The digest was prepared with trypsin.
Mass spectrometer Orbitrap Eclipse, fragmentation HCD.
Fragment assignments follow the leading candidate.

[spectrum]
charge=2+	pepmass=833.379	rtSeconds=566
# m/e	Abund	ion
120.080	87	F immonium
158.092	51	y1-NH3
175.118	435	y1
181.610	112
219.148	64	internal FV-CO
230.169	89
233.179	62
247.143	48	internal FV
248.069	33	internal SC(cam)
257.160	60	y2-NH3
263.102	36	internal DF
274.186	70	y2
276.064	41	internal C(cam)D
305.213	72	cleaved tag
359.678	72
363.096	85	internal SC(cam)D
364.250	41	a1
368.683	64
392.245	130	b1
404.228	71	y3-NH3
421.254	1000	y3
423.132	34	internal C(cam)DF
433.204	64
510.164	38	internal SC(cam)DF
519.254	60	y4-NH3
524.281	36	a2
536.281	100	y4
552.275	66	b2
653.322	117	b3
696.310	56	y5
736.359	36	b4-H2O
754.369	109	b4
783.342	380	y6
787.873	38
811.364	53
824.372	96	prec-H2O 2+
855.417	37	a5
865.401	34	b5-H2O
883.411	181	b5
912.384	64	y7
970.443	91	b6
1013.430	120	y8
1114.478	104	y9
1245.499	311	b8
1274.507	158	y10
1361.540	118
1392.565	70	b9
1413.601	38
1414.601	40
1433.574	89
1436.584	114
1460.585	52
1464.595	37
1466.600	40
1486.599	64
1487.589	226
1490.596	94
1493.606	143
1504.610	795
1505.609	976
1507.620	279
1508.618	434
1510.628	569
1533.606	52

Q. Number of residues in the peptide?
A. Its length is 11 residues.

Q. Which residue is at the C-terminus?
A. Arginine [R].

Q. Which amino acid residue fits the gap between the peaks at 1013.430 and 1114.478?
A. The separation is 101.048, consistent with threonine (T) at residue mass 101.048.

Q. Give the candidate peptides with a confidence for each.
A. (tmtpro)-SC(cam)TTESC(cam)DFVR (99%)

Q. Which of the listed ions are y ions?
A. y1, y2, y3, y4, y5, y6, y7, y8, y9 and y10.